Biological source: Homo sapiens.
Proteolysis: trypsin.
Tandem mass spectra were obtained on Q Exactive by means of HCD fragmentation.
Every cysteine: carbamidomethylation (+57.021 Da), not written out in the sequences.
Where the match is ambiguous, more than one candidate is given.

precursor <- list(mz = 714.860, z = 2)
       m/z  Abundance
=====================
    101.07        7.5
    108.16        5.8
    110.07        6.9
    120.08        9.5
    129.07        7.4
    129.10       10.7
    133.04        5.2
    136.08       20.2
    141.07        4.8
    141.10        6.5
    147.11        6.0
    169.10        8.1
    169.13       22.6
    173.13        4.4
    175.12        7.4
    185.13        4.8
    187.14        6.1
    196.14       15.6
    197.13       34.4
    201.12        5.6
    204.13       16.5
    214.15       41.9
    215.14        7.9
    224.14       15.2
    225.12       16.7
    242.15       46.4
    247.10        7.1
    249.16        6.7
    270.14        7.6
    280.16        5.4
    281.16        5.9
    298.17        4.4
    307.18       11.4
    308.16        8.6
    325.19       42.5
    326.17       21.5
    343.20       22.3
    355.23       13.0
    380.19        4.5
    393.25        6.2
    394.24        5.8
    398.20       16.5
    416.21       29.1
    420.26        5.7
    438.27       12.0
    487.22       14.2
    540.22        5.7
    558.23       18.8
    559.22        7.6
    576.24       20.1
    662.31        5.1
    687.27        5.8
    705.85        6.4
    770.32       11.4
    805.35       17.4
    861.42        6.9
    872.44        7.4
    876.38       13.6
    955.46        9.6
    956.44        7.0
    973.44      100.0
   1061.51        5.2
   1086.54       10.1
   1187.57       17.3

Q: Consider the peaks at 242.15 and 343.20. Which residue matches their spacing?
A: A gap of 101.05 fits threonine (T), residue mass 101.05.

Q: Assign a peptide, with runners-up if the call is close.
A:
1. QLTLPATQCPDGK (confident, 99%)

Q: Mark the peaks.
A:
101.07  a1
129.10  y1-H2O
133.04  immonium C(cam)
141.10  int(PA-CO)
147.11  y1
169.10  int(PA)
187.14  int(LT-CO)
197.13  int(LT-H2O)
204.13  y2
214.15  a2
215.14  int(LT)
224.14  b2-H2O
225.12  b2-NH3
242.15  b2
270.14  int(PAT)
325.19  b3-H2O
326.17  b3-NH3
343.20  b3
398.20  y4-H2O
416.21  y4
438.27  b4-H2O
487.22  y9^2
558.23  y5-H2O
576.24  y5
687.27  y6-NH3
705.85  prec-H2O^2
805.35  y7
876.38  y8
973.44  y9
1187.57  y11

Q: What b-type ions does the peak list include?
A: b2 and b3.

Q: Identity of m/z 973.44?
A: The signal at m/z 973.44 corresponds to y9, namely the last 9 residues (PATQCPDGK), charge 1+.